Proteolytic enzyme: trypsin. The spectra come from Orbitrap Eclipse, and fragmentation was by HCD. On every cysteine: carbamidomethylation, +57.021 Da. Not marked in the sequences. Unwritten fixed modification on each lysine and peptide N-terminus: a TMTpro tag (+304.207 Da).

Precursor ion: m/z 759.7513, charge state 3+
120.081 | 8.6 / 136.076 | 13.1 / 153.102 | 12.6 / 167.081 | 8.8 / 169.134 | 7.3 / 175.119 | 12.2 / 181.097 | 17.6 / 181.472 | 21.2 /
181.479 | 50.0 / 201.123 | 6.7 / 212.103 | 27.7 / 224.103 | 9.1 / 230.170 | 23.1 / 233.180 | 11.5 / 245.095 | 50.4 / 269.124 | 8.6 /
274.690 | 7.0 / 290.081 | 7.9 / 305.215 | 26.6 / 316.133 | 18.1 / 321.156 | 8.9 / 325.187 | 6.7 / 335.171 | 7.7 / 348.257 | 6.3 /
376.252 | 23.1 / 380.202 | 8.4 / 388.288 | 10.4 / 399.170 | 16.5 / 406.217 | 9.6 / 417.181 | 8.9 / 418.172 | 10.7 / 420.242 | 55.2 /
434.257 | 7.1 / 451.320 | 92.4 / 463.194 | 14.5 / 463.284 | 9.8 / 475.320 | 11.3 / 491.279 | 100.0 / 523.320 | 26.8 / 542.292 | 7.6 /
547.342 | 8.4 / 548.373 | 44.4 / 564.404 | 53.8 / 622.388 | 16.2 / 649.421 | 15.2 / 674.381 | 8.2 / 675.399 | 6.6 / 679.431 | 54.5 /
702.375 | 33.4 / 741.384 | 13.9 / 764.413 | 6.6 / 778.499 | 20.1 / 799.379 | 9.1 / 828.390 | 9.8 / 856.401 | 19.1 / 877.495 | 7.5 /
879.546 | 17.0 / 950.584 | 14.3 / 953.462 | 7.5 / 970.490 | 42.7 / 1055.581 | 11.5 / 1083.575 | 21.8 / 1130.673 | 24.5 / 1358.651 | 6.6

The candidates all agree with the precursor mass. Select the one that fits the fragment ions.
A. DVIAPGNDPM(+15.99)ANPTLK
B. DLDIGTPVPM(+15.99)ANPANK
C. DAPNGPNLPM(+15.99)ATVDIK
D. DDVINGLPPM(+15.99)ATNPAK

It is C, DAPNGPNLPM(+15.99)ATVDIK. Count the b and y ions that match: 3 for A, 2 for B, 11 for C and 2 for D.

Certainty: 99%
Peak identities: 491.279 b2, 451.320 y1, 420.242 b1, 679.431 y3, 564.404 y2, 245.095 internal PM(+15.99), 970.490 b7, 702.375 b4, 212.103 internal PN, 305.215 cleaved tag, 1130.673 y8-CH4SO, 1083.575 b8, 778.499 y4, 316.133 internal PM(+15.99)A, 879.546 y5, 950.584 y6, 741.384 b5-H2O, 1055.581 a8, 463.284 a2, 417.181 internal PM(+15.99)AT, 269.124 internal PNG, 674.381 a4, 953.462 b7-NH3, 201.123 internal TV, 325.187 internal PNL